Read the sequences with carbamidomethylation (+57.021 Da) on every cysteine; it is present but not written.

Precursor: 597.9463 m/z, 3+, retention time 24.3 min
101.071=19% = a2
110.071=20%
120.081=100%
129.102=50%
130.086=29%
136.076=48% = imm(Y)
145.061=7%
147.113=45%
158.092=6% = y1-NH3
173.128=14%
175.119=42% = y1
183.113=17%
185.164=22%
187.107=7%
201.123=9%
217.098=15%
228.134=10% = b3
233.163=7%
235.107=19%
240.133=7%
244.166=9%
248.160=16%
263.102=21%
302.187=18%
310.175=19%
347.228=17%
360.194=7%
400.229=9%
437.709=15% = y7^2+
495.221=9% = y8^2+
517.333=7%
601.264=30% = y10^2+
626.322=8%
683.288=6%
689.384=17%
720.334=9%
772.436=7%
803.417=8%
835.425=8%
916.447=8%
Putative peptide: GAVSLYPDDNEGDQRR, probability 90%
Elemental formula: C73H114N24O29; Theoretical neutral mass: 1790.8184 Da; Backbone bonds with an ion: 5 of 15; Protein: Glutathione S-transferase (PTTT1_LOCUS30296, A0A8J9X8A4); Measured neutral mass: 1790.817 Da; Residues whose order the peaks leave open: G1-V3, S4-Y6, P7-D8, N10-R15

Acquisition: The sample material stems from Phaeodactylum tricornutum. Experimental condition: strain: Pt1 CCMP2561; material: cells; time: 7 days. The protease here was trypsin. Which instrument and fragmentation? Q Exactive HF and HCD.